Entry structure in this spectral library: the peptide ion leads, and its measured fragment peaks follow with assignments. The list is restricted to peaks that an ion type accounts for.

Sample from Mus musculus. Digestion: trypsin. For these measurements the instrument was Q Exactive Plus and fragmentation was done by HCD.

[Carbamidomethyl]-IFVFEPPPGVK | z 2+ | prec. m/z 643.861
pk 120.081 36 imm F
pk 129.102 35 y1-H2O
pk 143.118 100 a1
pk 147.113 14 y1
pk 171.113 8 b1
pk 247.143 8 internal-FV
pk 290.186 68 a2
pk 318.181 26 b2
pk 417.249 13 b3
pk 497.309 22 y5
pk 594.359 67 y6
pk 969.531 9 y9
Posterior probability: 85%

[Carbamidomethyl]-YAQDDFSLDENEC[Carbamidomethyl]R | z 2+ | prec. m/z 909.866
pk 175.118 12 y1
pk 193.097 100 a1
pk 244.092 7 internal-QD
pk 264.134 63 a2
pk 292.129 30 b2
pk 335.149 11 y2
pk 359.119 6 internal-QDD
pk 420.188 6 b3
pk 578.239 11 y4
pk 650.242 8 b5
pk 707.278 22 y5
pk 755.305 6 y12-H2O++
pk 822.295 17 y6
pk 935.389 13 y7
pk 1022.416 23 y8
pk 1169.485 25 y9
pk 1284.524 14 y10
pk 1399.538 20 y11
pk 1510.582 16 y12-NH3
pk 1527.595 16 y12
pk 1598.642 9 y13
Posterior probability: 85%

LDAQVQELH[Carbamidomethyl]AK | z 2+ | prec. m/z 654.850
pk 101.071 51 imm Q
pk 110.072 27 imm H
pk 129.102 100 y1-H2O
pk 147.113 23 y1
pk 200.102 58 internal-AQ
pk 201.123 44 a2
pk 218.150 21 y2
pk 229.118 72 b2
pk 266.125 23 internal-H[Carbamidomethyl]A
pk 299.170 18 internal-AQV
pk 300.154 32 b3
pk 315.131 35 internal-DAQ
pk 412.230 51 y3
pk 428.215 34 b4
pk 496.269 23 y8-H2O++
pk 525.313 29 y4
pk 764.403 28 y6-H2O
pk 765.386 32 y6-NH3
pk 782.416 70 y6
pk 881.483 69 y7
Posterior probability: 90%